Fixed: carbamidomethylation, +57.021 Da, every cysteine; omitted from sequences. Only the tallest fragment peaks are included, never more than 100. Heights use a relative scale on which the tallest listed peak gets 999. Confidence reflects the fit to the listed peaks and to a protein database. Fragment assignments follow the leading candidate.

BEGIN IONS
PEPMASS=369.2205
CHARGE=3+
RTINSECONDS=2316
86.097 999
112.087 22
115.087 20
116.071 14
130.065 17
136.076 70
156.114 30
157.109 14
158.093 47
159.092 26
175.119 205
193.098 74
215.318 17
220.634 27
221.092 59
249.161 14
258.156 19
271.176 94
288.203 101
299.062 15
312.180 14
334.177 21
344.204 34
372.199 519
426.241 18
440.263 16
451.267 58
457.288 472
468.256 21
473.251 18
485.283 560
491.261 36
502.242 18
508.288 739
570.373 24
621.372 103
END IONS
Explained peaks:
175.12 y1 +R
288.20 y2 +L
451.27 y3 +Y
508.29 y4 +G
621.37 y5 +L
258.16 b2 +RT
372.20 b3 +N
485.28 b4 +L
157.11 y1-H2O
158.09 y1-NH3
271.18 y2-NH3
491.26 y4-NH3
468.26 b4-NH3
344.20 a3
457.29 a4
193.10 internal GY-CO
221.09 internal GY
334.18 internal LGY
86.10 immonium L/I
112.09 immonium R-NH3
136.08 immonium Y
Candidates:
* RTNLLGYLR (confidence 99%)
Elemental formula: C49H84N16O13
Monoisotopic mass: 1104.6404 Da
Share of listed intensity explained: 94%
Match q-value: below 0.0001
Source protein: Cytochrome c oxidase subunit 1 (cyoB, Q0RFI1)
Protein positions: 19-27
Organism: Frankia alni
Order not shown by the fragments: R1-T2

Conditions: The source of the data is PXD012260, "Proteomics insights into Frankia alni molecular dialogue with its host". Organism of origin: Frankia alni ACN14a. Sample conditions: strain: ACN14a. Digest: trypsin. The measurements were made on Q Exactive.